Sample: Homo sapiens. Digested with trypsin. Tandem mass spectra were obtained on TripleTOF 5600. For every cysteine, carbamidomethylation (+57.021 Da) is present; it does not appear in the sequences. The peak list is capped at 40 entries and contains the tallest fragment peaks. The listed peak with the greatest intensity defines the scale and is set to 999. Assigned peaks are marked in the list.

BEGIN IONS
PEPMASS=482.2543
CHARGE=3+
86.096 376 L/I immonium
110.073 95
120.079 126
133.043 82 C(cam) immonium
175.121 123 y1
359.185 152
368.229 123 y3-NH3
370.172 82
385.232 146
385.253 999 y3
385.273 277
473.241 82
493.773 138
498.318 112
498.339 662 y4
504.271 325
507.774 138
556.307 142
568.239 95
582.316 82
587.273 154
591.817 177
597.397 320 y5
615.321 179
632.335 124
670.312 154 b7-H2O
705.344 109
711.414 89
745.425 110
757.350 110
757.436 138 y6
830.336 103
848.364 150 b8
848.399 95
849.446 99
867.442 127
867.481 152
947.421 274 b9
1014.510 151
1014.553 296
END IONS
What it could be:
1) LGIGMDTCVIPLR 90%
Modified residues: only the fixed ones
Formula: C62H109N17O18S2
Calculated monoisotopic mass: 1443.7578 Da
Protein: Selenide, water dikinase 1 (SEPHS1, P49903)
Organism: Homo sapiens
Precursor neutral mass: 1443.741 Da
Order taken from the database: L1-T7, P11-L12